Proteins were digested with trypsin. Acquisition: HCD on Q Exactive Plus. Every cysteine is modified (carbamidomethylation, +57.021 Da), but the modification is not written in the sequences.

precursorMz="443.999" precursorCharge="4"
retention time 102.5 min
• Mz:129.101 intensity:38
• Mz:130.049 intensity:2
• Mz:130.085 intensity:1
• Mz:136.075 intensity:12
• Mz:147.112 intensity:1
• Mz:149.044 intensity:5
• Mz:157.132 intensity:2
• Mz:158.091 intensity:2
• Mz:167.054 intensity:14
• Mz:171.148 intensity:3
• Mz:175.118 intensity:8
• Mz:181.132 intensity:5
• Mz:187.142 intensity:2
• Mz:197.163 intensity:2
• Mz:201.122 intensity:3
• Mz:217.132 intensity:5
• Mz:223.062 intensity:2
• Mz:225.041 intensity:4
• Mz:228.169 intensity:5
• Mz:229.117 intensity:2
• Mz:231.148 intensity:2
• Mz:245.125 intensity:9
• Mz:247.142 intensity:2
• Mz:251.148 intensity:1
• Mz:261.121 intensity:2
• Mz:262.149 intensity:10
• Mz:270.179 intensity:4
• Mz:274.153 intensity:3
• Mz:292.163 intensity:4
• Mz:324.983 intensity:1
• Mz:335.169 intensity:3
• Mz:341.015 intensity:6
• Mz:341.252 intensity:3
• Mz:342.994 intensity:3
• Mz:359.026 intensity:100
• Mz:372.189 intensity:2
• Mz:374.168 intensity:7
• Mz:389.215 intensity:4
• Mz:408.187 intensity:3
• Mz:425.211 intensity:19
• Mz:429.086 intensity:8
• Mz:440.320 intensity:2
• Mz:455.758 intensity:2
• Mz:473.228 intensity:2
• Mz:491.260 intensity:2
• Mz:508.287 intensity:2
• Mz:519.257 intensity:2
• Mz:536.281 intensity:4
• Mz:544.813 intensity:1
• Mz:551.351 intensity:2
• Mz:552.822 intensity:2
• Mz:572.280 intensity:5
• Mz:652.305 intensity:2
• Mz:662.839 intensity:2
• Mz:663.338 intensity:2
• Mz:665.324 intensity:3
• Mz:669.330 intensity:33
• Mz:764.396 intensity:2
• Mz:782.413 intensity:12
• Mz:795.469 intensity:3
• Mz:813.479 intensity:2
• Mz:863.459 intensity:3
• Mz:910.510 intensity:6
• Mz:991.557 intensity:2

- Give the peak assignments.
  669.330 y5, 425.211 y3, 782.413 y6, 136.075 imm. Y, 262.149 y2, 245.125 y2-NH3, 175.118 y1, 374.168 internal PFE, 910.510 y7, 572.280 y4, 536.281 b4, 389.215 b3, 292.163 b2, 408.187 y3-NH3, 274.153 b2-H2O, 335.169 y5^2, 863.459 b7, 665.324 b5, 341.252 internal VKL, 440.320 internal VVKL, 372.189 b3-NH3, 552.822 b9^2, 519.257 b4-NH3, 158.091 y1-NH3, 455.758 y7^2, 764.396 b6, 991.557 b8, 652.305 y5-NH3, 508.287 a4

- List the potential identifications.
  KYPFEVVKLPFYSR - 0.99

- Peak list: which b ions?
  b2, b3, b4, b5, b6, b7, b8 and b9.